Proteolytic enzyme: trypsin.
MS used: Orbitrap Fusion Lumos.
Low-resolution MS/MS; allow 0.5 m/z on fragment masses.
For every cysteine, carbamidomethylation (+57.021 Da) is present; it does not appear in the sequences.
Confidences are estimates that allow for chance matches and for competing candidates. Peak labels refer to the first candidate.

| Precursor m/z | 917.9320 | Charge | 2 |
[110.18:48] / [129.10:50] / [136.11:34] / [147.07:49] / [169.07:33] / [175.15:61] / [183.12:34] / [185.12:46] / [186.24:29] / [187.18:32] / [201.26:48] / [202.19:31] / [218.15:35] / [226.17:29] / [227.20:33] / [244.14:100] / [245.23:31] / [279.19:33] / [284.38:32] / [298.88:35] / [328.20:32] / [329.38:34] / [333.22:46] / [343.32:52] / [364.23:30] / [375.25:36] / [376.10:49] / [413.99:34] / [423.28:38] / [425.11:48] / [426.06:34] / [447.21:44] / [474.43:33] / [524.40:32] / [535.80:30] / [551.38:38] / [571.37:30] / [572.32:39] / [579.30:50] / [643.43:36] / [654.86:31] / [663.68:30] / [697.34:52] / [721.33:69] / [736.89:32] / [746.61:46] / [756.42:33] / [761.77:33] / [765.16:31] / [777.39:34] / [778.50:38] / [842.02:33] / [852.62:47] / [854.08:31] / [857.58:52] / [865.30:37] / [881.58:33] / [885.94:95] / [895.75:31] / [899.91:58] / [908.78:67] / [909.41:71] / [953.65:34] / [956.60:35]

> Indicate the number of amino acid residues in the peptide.
Length: 17 residues.

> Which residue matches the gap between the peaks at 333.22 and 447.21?
The observed gap, 113.99, agrees with the residue mass of asparagine (N), 114.04.

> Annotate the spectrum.
147.07 = y1; 333.22 = y3; 447.21 = y4; 778.50 = y7; 697.34 = y12(2+); 201.26 = b2; 579.30 = b6; 129.10 = y1-H2O; 183.12 = b2-H2O; 908.78 = precursor-H2O(2+); 110.18 = H immonium; 136.11 = Y immonium

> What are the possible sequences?
* ISLAGHTDDFPYANGEK: confident

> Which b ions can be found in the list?
b2 and b6.

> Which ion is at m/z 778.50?
You are looking at y7 at m/z 778.50, which corresponds to the last 7 residues (PYANGEK), charge 1+.